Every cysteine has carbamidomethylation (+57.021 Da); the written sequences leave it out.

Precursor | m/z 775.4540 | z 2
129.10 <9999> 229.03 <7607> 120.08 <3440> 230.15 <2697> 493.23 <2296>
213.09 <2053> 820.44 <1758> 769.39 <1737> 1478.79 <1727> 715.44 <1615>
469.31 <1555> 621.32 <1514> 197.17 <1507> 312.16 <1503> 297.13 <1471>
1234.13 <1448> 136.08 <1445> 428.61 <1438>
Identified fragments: 493.23 y(4), 621.32 y(5) +K, 469.31 b(4), 715.44 b(6) +FV, 312.16 int(PDV), 120.08 imm. F, 136.08 imm. Y
What it could be: {"KNILFVITKPDVY": "fairly high"}
Modified residues: none
Monoisotopic mass: 1548.8916 Da
Precursor error: +1.2 ppm
Explained intensity: 29%
Backbone bonds with an ion: 4 of 12
Observed mass: 1548.893 Da
Residues whose order the peaks leave open: K1-L4, F5-V6, I7-T8, P10-Y13

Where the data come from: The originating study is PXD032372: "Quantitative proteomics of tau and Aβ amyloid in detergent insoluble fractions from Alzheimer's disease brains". The material is from Homo sapiens. The sample: material: frontal cortex; clinical group: Alzheimer's disease. Proteolysis: Lys-N. Measured on Orbitrap Eclipse (HCD).